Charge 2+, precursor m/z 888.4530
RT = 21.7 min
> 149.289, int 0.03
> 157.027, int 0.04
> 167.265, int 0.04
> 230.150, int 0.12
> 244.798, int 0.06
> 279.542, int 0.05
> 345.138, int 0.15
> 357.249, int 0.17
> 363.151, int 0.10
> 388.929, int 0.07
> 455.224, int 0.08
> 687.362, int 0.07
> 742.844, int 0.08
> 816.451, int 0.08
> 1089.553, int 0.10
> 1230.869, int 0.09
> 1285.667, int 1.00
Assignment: SSSTKPVADSSGVSEPLK
Certainty: fairly high
Competing matches: none found
PTMs: none
Elemental formula: C74H126N20O30
Calculated monoisotopic mass: 1774.8949 Da
Precursor error: -1.9 ppm
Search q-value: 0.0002
What each peak is: {"357.25": "y3", "816.45": "y8", "1089.55": "y11", "1285.67": "y13", "363.15": "b4", "687.36": "b7", "345.14": "b4-18", "230.15": "int(TK)"}

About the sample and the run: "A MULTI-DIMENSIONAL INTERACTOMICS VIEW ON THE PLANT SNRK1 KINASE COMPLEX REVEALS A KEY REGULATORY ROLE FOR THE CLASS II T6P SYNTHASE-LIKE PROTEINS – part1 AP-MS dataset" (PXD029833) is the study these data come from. Sample: Arabidopsis thaliana. Cleavage enzyme: trypsin.